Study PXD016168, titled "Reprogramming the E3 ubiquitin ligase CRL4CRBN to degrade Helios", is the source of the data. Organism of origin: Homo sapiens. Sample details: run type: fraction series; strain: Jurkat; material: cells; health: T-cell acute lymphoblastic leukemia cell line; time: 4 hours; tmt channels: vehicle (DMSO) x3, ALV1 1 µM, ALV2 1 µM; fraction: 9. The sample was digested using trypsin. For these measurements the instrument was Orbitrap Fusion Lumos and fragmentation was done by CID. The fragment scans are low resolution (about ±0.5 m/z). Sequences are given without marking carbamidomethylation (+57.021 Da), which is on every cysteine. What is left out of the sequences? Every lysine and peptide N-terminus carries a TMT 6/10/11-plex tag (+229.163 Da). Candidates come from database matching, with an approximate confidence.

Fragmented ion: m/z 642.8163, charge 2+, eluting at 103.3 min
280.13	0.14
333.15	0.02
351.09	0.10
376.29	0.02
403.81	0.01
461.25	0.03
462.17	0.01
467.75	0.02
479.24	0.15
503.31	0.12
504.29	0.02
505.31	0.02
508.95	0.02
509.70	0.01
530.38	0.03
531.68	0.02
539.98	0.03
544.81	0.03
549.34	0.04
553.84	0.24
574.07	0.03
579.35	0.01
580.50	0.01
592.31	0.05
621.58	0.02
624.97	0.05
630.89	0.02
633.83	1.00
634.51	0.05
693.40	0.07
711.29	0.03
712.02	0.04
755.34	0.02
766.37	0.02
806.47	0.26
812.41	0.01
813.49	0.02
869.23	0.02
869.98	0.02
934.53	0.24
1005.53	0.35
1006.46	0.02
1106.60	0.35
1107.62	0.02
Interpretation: NWYIQATC
P(correct): 99%
Mods: only the fixed ones
Chemical formula: C55[13C]4H86N13[15N]O16S
Error: +0.7 ppm
Share of listed intensity explained: 75%
Bond coverage: 6 of 7
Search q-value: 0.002
Neutral mass: 1283.618 Da
Order not fixed by the main ion series: N1-W2
Ion assignments: parent-H2O 2+ (633.83) | b6 (1005.53) | b7 (1106.60) | b4 (806.47) | b5 (934.53) | y4 (479.24) | y2 (280.13) | y3 (351.09) | b3 (693.40) | y5 (592.31) | y4-H2O (461.25) | b2 (530.38) | y6 (755.34) | y3-H2O (333.15) | b6 isotope (1006.46) | b7 isotope (1107.62)